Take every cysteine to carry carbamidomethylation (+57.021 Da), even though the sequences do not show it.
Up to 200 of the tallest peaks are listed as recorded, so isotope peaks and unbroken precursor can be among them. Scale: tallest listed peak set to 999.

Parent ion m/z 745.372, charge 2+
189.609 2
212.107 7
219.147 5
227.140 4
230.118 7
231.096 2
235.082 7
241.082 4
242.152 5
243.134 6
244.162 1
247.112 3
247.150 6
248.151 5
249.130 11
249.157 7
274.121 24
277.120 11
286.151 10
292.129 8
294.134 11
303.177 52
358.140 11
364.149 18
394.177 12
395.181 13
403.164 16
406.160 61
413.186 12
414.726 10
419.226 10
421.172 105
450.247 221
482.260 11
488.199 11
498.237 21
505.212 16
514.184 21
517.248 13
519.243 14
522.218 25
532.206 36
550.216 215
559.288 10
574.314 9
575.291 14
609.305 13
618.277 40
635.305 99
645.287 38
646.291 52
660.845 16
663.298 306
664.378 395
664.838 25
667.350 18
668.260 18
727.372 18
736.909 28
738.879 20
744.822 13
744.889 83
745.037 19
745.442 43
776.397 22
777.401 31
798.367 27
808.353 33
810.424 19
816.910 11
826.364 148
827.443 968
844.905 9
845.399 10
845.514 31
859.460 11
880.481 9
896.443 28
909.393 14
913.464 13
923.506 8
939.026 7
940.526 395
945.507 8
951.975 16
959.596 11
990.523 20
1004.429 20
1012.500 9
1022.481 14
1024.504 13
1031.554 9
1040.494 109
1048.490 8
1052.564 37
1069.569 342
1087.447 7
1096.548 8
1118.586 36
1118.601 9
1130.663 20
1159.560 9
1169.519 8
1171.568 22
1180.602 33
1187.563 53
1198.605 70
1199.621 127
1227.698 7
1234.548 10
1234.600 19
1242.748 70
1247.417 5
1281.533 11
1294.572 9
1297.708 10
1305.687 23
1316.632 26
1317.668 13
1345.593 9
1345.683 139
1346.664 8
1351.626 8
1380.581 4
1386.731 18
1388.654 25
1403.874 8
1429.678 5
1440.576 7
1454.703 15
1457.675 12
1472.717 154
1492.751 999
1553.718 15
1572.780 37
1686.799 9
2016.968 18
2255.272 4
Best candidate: GSFEEIYK[hydroxyisobutyryl]FQR
P(correct): 90%
Other possibilities: none
Modified residues: hydroxyisobutyrylation on K8
Chemical formula: C69H100N16O21
Matched intensity: 58%
Cleavages seen: 8 of 10
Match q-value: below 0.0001
Observed mass: 1488.729 Da
Order not fixed by the main ion series: G1-S2, Q10-R11
Annotation:
243.134 int EI
274.121 b3-H2O
277.120 int FE
286.151 y2-NH3
292.129 b3
303.177 y2
364.149 int SFE
403.164 b4-H2O
406.160 int FEE
421.172 b4
450.247 y3
519.243 int FEEI
522.218 a5
532.206 b5-H2O
550.216 b5
635.305 a6
645.287 b6-H2O
663.298 b6
664.378 y4
798.367 a7
808.353 b7-H2O
826.364 b7
827.443 y5
923.506 y6-NH3
940.526 y6
1012.500 a8
1022.481 b8-H2O
1040.494 b8
1069.569 y7
1180.602 y8-H2O
1187.563 b9
1198.605 y8
1345.683 y9

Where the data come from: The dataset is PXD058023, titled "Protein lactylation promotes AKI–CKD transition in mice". Species of origin: Mus musculus. Recorded for this sample: material: kidney. Digest: trypsin. Measured on timsTOF Pro. Peaks come from MaxQuant's processed lists, in which most multiply charged fragments are given as 1+.